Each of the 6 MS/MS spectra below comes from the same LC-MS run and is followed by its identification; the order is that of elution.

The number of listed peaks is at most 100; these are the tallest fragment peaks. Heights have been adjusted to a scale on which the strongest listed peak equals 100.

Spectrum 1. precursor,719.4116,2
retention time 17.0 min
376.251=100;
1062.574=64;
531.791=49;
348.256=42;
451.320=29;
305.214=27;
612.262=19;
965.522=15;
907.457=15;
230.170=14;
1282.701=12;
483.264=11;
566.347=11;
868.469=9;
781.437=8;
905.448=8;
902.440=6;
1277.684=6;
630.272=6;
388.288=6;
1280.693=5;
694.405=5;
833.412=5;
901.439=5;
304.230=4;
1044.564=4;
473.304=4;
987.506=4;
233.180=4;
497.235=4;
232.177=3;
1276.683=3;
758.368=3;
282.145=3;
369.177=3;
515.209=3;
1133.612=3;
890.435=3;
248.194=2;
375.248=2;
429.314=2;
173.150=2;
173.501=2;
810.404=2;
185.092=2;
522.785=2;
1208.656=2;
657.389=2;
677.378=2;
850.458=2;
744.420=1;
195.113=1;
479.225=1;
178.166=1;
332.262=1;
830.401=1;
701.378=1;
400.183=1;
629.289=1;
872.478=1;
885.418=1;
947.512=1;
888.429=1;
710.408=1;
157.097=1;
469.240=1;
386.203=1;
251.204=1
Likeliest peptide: (tmtpro)-APPSSQDK(tmtpro) (very high)
Mods: a TMTpro tag on the N-terminus and a TMTpro tag on K8
Formula: C50[13C]14H106N12[15N]4O20
Mass error: -2.4 ppm
Intensity explained: 76%
Backbone bonds with an ion: 7 of 7
Assignments: 451.32: y_1 | 566.35: y_2 | 694.41: y_3 | 781.44: y_4 | 868.47: y_5 | 965.52: y_6 | 483.26: y_6++ | 1062.57: y_7 | 531.79: y_7++ | 376.25: b_1 | 473.30: b_2 | 657.39: b_4 | 744.42: b_5 | 872.48: b_6 | 987.51: b_7 | 677.38: y_3-NH3 | 850.46: y_5-H2O | 947.51: y_6-H2O | 1044.56: y_7-H2O | 522.79: y_7-H2O++ | 348.26: a_1 | 710.41: p-H2O++ | 157.10: internal-PS-CO | 185.09: internal-PS | 195.11: internal-PP | 282.15: internal-PPS | 369.18: internal-PPSS | 400.18: internal-PSSQ | 497.24: internal-PPSSQ | 515.21: internal-PSSQD | 612.26: internal-PPSSQD | 305.21: cleaved tag

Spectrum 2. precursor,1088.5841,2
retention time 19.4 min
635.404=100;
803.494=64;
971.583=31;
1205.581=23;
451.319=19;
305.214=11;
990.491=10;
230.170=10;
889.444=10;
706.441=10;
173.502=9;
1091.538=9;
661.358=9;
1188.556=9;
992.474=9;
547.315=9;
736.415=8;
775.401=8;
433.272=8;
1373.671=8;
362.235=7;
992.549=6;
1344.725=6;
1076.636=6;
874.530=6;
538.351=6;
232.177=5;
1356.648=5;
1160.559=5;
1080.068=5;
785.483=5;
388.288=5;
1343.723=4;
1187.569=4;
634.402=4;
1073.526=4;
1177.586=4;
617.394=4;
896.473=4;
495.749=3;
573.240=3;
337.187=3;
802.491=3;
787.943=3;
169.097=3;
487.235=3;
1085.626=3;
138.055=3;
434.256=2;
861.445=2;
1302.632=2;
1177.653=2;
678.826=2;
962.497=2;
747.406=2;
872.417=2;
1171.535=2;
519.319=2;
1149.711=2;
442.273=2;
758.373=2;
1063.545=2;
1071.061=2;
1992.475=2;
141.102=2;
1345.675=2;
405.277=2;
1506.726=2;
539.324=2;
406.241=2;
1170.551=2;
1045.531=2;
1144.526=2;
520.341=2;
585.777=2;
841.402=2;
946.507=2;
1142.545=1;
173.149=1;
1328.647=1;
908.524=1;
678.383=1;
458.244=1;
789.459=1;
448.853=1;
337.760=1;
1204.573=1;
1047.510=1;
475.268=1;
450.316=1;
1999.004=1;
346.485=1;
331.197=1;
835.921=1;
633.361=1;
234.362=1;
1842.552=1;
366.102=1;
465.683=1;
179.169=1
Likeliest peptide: (tmtpro)-GANNNNTTNPAPAPSK(tmtpro) (very high)
Mods: a TMTpro tag on the N-terminus and a TMTpro tag on K16
Formula: C79[13C]14H152N24[15N]4O31
Mass error: +0.3 ppm
Intensity explained: 72%
Backbone bonds with an ion: 15 of 15
Assignments: 451.32: y_1 | 538.35: y_2 | 635.40: y_3 | 706.44: y_4 | 803.49: y_5 | 874.53: y_6 | 971.58: y_7 | 1085.63: y_8 | 362.24: b_1 | 433.27: b_2 | 547.32: b_3 | 661.36: b_4 | 775.40: b_5 | 889.44: b_6 | 990.49: b_7 | 1091.54: b_8 | 1205.58: b_9 | 1302.63: b_10 | 1373.67: b_11 | 520.34: y_2-H2O | 617.39: y_3-H2O | 785.48: y_5-H2O | 758.37: b_5-NH3 | 872.42: b_6-NH3 | 1073.53: b_8-H2O | 1187.57: b_9-H2O | 1188.56: b_9-NH3 | 1356.65: b_11-NH3 | 405.28: a_2 | 519.32: a_3 | 633.36: a_4 | 747.41: a_5 | 861.45: a_6 | 962.50: a_7 | 1063.55: a_8 | 1177.59: a_9 | 1345.68: a_11 | 1080.07: p-NH3++ | 141.10: internal-PA-CO | 169.10: internal-PA | 337.19: internal-PAPA | 305.21: cleaved tag

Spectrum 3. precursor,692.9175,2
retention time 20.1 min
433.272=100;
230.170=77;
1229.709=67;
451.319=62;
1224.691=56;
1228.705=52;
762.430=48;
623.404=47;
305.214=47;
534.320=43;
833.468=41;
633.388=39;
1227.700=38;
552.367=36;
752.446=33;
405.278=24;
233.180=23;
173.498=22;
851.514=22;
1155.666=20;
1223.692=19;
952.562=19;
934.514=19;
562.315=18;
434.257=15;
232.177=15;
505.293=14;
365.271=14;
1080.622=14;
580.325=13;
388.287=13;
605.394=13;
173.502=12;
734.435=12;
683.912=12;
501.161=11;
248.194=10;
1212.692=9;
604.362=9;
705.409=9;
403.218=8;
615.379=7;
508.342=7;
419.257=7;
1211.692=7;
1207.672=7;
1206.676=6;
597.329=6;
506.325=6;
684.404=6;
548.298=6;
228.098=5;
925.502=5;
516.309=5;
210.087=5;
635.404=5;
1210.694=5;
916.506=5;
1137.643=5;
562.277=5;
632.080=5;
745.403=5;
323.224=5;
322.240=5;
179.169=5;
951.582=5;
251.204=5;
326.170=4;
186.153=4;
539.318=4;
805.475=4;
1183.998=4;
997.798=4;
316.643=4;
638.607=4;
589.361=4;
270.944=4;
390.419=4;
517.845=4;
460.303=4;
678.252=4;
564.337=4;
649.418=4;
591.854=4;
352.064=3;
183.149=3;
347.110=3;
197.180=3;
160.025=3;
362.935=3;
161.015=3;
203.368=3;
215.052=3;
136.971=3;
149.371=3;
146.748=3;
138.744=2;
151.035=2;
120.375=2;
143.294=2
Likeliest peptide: (tmtpro)-QTVEATK(tmtpro) (very high)
Mods: a TMTpro tag on the N-terminus and a TMTpro tag on K7
Formula: C48[13C]14H107N11[15N]4O19
Mass error: -1.0 ppm
Intensity explained: 46%
Backbone bonds with an ion: 6 of 6
Assignments: 451.32: y_1 | 552.37: y_2 | 623.40: y_3 | 752.45: y_4 | 851.51: y_5 | 952.56: y_6 | 433.27: b_1 | 534.32: b_2 | 633.39: b_3 | 762.43: b_4 | 833.47: b_5 | 934.51: b_6 | 734.44: y_4-H2O | 516.31: b_2-H2O | 615.38: b_3-H2O | 745.40: b_4-NH3 | 916.51: b_6-H2O | 405.28: a_1 | 506.33: a_2 | 605.39: a_3 | 805.48: a_5 | 683.91: p-H2O++ | 684.40: p-NH3++ | 305.21: cleaved tag

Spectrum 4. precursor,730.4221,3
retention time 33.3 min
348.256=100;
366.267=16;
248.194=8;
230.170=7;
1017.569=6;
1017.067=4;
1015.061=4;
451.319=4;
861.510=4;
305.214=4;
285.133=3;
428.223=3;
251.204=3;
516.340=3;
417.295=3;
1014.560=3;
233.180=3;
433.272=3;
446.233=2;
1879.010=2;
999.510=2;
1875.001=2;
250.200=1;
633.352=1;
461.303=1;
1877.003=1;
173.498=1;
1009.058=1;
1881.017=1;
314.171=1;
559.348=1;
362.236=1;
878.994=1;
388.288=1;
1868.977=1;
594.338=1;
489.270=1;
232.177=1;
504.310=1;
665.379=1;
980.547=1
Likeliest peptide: (tmtpro)-QAESERPILPANQK(tmtpro) (high)
Mods: a TMTpro tag on the N-terminus and a TMTpro tag on K14
Formula: C83[13C]14H163N23[15N]4O29
Mass error: -0.7 ppm
Intensity explained: 8%
Backbone bonds with an ion: 5 of 13
Assignments: 451.32: y_1 | 861.51: y_5 | 878.99: y_13++ | 433.27: b_1 | 504.31: b_2 | 633.35: b_3 | 305.21: cleaved tag

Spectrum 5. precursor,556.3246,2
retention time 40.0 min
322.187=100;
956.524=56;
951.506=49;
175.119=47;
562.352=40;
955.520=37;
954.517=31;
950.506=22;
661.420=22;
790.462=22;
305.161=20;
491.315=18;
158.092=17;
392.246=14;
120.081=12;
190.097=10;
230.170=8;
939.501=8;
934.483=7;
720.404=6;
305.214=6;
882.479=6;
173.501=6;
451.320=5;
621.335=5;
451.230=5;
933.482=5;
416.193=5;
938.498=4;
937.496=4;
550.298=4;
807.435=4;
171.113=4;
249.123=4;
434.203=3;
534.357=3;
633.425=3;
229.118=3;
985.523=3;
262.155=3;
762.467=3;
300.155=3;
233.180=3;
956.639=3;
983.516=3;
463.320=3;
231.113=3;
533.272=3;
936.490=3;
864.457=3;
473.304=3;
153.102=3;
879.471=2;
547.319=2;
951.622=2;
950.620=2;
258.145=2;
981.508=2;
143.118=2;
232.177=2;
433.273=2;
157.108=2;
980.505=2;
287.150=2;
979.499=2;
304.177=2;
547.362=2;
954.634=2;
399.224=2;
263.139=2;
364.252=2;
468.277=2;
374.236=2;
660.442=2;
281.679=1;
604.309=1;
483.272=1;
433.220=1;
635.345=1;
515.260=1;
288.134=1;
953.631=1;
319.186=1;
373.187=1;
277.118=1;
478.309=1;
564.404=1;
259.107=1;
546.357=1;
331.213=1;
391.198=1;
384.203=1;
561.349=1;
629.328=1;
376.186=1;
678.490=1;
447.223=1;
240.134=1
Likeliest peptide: (tmtpro)-SVAVEFR (very high)
Mods: a TMTpro tag on the N-terminus
Formula: C44[13C]7H83N11[15N]2O14
Mass error: -1.0 ppm
Intensity explained: 53%
Backbone bonds with an ion: 6 of 6
Assignments: 175.12: y_1 | 322.19: y_2 | 451.23: y_3 | 550.30: y_4 | 621.34: y_5 | 720.40: y_6 | 392.25: b_1 | 491.32: b_2 | 562.35: b_3 | 661.42: b_4 | 790.46: b_5 | 157.11: y_1-H2O | 158.09: y_1-NH3 | 304.18: y_2-H2O | 305.16: y_2-NH3 | 433.22: y_3-H2O | 434.20: y_3-NH3 | 533.27: y_4-NH3 | 604.31: y_5-NH3 | 473.30: b_2-H2O | 364.25: a_1 | 463.32: a_2 | 534.36: a_3 | 633.43: a_4 | 762.47: a_5 | 547.32: p-H2O++ | 143.12: internal-VA-CO | 171.11: internal-VA | 229.12: internal-VE | 249.12: internal-EF-CO | 259.11: internal-EF-H2O | 277.12: internal-EF | 300.16: internal-AVE | 376.19: internal-VEF | 399.22: internal-VAVE | 447.22: internal-AVEF | 120.08: imm. F | 305.21: cleaved tag

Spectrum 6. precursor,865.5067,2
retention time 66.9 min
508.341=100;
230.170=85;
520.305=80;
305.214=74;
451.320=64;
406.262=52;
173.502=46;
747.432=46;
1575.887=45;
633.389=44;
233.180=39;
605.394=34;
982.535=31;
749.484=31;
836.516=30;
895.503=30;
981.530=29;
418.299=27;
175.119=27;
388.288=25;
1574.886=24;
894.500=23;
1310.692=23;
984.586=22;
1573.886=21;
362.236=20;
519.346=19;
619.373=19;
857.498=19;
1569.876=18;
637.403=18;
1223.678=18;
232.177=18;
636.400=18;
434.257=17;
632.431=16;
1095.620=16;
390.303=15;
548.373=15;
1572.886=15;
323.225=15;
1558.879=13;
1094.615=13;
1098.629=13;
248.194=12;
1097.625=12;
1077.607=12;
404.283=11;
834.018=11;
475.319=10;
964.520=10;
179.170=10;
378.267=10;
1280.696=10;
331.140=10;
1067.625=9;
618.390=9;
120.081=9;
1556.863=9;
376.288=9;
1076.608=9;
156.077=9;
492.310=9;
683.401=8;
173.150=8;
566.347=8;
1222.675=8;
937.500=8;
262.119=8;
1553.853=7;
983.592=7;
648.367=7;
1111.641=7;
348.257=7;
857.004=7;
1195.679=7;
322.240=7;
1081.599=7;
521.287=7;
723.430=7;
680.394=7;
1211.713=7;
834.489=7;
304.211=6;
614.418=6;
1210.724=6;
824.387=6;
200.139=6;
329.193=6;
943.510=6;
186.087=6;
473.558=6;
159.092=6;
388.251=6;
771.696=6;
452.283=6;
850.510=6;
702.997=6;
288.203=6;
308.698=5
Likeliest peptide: (tmtpro)-TNINFSLQGK(tmtpro) (very high)
Mods: a TMTpro tag on the N-terminus and a TMTpro tag on K10
Formula: C65[13C]14H130N16[15N]4O22
Mass error: -1.8 ppm
Intensity explained: 44%
Backbone bonds with an ion: 9 of 9
Assignments: 451.32: y_1 | 508.34: y_2 | 636.40: y_3 | 749.48: y_4 | 836.52: y_5 | 983.59: y_6 | 1097.63: y_7 | 406.26: b_1 | 520.31: b_2 | 633.39: b_3 | 747.43: b_4 | 894.50: b_5 | 981.53: b_6 | 1094.62: b_7 | 1222.68: b_8 | 618.39: y_3-H2O | 619.37: y_3-NH3 | 1076.61: b_7-H2O | 378.27: a_1 | 492.31: a_2 | 605.39: a_3 | 120.08: imm. F | 305.21: cleaved tag | 982.54: b_6 isotope | 1077.61: b_7-H2O isotope | 1095.62: b_7 isotope | 1098.63: y_7 isotope

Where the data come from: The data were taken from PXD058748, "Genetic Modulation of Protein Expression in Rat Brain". Sample organism: Rattus norvegicus. Sample details: material: whole brain. Proteolysis: trypsin. Fragmentation by HCD; spectra measured on Orbitrap Fusion.